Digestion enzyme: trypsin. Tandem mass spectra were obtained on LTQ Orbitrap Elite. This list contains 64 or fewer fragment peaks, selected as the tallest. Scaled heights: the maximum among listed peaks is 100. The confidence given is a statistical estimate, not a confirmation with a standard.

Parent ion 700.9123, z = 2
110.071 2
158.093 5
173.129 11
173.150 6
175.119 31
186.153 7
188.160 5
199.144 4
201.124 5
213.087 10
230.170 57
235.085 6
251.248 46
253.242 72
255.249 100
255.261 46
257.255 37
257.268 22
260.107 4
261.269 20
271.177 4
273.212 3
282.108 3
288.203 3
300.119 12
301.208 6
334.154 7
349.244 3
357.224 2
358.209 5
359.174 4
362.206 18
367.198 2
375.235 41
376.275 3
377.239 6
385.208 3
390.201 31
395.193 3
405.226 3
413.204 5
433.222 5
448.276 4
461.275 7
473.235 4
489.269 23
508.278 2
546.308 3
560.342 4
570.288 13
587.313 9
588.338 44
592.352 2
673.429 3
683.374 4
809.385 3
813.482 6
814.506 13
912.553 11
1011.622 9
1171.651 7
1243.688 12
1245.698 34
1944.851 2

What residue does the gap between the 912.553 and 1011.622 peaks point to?
The gap equals 99.069 and corresponds to valine (V), which has a residue mass of 99.068.

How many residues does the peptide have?
It has 10 residues.

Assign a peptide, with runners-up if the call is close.
[TMT6plex]-C[Carbamidomethyl]VVILPDSIR, firm, 99%

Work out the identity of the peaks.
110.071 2 n/a
158.093 5 y1-NH3
173.129 11 n/a
173.150 6 n/a
175.119 31 y1
186.153 7 n/a
188.160 5 n/a
199.144 4 n/a
201.124 5 n/a
213.087 10 n/a
230.170 57 intact tag
235.085 6 n/a
251.248 46 n/a
253.242 72 n/a
255.249 100 n/a
255.261 46 n/a
257.255 37 n/a
257.268 22 n/a
260.107 4 n/a
261.269 20 n/a
271.177 4 y2-NH3
273.212 3 n/a
282.108 3 internal PDS-H2O
288.203 3 y2
300.119 12 internal PDS
301.208 6 n/a
334.154 7 n/a
349.244 3 n/a
357.224 2 y3-H2O
358.209 5 y3-NH3
359.174 4 n/a
362.206 18 a1
367.198 2 n/a
375.235 41 y3
376.275 3 n/a
377.239 6 n/a
385.208 3 n/a
390.201 31 b1
395.193 3 n/a
405.226 3 n/a
413.204 5 internal LPDS
433.222 5 n/a
448.276 4 n/a
461.275 7 a2
473.235 4 y4-NH3
489.269 23 b2
508.278 2 n/a
546.308 3 n/a
560.342 4 a3
570.288 13 y5-NH3
587.313 9 y5
588.338 44 b3
592.352 2 n/a
673.429 3 n/a
683.374 4 y6-NH3
809.385 3 n/a
813.482 6 y7
814.506 13 b5
912.553 11 y8
1011.622 9 y9
1171.651 7 n/a
1243.688 12 n/a
1245.698 34 n/a
1944.851 2 n/a